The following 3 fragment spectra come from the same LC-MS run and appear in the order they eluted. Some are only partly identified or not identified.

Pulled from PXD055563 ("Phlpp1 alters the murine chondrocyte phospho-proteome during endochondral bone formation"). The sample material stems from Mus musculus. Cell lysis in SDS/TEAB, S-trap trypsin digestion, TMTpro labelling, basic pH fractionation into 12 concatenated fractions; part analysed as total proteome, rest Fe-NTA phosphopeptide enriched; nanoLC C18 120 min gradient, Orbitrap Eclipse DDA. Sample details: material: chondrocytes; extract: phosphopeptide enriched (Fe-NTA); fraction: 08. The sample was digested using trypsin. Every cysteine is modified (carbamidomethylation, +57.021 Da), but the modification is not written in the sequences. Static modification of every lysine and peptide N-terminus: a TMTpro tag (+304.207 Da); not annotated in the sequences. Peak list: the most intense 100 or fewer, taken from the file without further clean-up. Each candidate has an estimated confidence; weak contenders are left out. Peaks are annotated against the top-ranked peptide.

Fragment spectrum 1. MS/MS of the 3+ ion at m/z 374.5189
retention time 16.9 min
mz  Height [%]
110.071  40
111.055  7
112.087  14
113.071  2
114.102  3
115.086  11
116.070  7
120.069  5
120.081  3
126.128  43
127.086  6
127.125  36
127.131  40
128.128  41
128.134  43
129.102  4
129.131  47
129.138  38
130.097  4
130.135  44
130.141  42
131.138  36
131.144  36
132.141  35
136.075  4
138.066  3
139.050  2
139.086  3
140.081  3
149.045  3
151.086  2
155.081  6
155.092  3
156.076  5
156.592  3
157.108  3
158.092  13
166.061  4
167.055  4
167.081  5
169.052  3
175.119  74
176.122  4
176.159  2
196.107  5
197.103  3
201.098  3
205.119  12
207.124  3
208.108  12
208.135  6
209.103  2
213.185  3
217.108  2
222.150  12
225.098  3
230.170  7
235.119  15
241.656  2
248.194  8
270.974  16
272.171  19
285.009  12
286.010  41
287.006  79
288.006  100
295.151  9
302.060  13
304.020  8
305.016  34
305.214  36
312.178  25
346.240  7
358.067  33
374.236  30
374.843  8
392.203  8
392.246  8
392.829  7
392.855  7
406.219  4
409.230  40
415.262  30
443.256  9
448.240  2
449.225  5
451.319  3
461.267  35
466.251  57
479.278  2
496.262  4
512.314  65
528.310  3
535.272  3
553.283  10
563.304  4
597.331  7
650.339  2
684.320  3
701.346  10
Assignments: 110.071 H immonium, 112.087 R-NH3 immonium, 126.128 tag reporter, 127.125 tag reporter, 127.131 tag reporter, 128.128 tag reporter, 128.134 tag reporter, 129.131 tag reporter, 129.138 tag reporter, 130.135 tag reporter, 130.141 tag reporter, 131.138 tag reporter, 131.144 tag reporter, 132.141 tag reporter, 156.592 y2^2+, 157.108 y1-H2O, 158.092 y1-NH3, 175.119 y1, 176.122 y1 M+1, 205.119 y3^2+, 295.151 y2-NH3, 305.214 whole tag, 312.178 y2, 392.203 y3-NH3, 392.246 b1, 409.230 y3, 448.240 y4-H2O, 449.225 y4-NH3, 461.267 b2-H3PO4, 466.251 y4, 563.304 y5
Potential peptides:
  SS(ph)PGPHR - fairly high
  S(ph)SPGPHR - very low
The peaks do not settle the modification site.
Calculated mass: 1120.5351 Da

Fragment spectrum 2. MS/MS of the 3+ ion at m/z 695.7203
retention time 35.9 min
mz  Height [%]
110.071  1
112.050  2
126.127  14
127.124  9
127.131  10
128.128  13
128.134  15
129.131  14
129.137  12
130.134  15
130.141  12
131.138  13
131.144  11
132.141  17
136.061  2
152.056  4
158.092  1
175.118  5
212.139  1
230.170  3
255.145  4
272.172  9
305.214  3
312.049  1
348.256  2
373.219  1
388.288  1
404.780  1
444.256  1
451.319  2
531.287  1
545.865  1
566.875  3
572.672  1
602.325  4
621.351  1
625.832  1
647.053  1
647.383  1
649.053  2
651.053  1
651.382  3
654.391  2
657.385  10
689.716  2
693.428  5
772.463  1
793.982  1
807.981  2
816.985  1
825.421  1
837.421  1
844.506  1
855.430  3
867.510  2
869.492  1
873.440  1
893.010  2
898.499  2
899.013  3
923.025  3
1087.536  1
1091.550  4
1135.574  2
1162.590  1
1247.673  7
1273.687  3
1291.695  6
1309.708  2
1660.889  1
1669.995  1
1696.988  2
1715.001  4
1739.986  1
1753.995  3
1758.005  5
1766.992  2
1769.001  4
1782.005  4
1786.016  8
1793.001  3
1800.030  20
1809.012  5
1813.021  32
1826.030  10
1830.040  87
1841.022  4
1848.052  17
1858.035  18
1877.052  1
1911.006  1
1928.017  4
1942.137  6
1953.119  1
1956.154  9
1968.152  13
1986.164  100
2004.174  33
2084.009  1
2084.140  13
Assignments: 126.127 tag reporter, 127.124 tag reporter, 127.131 tag reporter, 128.128 tag reporter, 128.134 tag reporter, 129.131 tag reporter, 129.137 tag reporter, 130.134 tag reporter, 130.141 tag reporter, 131.138 tag reporter, 131.144 tag reporter, 132.141 tag reporter, 158.092 y1-NH3, 175.118 y1, 255.145 y2-NH3, 272.172 y2, 305.214 whole tag, 373.219 y3, 404.780 b2^2+, 444.256 y4, 531.287 y5, 566.875 b5^2+, 602.325 y6, 625.832 y13-H3PO4^2+, 689.716 parent-H2O^3+, 693.428 b8-H3PO4^2+, 772.463 b10-H3PO4^2+, 807.981 b11-H3PO4^2+, 855.430 y9-H3PO4
Potential peptides:
  KAPARPSS(ph)ASATPR - medium
  KAPARPS(ph)SASATPR - very low
The peaks do not settle the modification site.

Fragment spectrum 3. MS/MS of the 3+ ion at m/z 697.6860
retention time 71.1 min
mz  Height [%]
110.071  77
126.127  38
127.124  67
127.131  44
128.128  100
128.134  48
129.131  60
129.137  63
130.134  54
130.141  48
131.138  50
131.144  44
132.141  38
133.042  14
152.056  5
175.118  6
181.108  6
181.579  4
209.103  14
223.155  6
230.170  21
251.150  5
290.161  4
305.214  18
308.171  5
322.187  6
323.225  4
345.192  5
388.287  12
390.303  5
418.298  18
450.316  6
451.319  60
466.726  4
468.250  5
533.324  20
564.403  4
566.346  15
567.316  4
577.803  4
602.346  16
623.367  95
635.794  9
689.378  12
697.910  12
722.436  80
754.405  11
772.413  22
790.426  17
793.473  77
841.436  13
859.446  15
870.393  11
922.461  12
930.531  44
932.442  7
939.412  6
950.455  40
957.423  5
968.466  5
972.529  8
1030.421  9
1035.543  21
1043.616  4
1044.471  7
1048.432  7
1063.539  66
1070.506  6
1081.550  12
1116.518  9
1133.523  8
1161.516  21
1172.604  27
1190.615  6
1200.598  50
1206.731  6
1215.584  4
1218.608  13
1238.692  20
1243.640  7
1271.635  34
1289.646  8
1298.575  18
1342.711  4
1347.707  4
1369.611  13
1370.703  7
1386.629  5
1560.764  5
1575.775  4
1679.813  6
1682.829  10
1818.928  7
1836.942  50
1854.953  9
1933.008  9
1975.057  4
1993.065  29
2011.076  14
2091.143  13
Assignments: 110.071 H immonium, 126.127 tag reporter, 127.124 tag reporter, 127.131 tag reporter, 128.128 tag reporter, 128.134 tag reporter, 129.131 tag reporter, 129.137 tag reporter, 130.134 tag reporter, 130.141 tag reporter, 131.138 tag reporter, 131.144 tag reporter, 132.141 tag reporter, 133.042 C(cam) immonium, 181.108 int HA-CO, 209.103 int HA, 223.155 int LH-CO, 251.150 int LH, 305.214 whole tag, 308.171 int HAV, 322.187 int LHA, 390.303 a1, 418.298 b1, 451.319 y1, 533.324 b2, 566.346 y2, 602.346 b3-H3PO4, 623.367 y3, 689.378 b4-H3PO4, 722.436 y4, 790.426 b5-H3PO4, 793.473 y5, 870.393 b5-H2O, 930.531 y6, 950.455 b6-H3PO4, 1030.421 b6-H2O, 1043.616 y7, 1048.432 b6, 1063.539 b7-H3PO4, 1133.523 a7, 1161.516 b7, 1200.598 b8-H3PO4, 1271.635 b9-H3PO4, 1298.575 b8, 1369.611 b9, 1370.703 b10-H3PO4, 1575.775 y12-H3PO4
Potential peptides:
  LDS(ph)STCLHAVGDK - fairly high
  LDSS(ph)TCLHAVGDK - very low
The peaks do not settle the modification site.
Calculated mass: 2090.0365 Da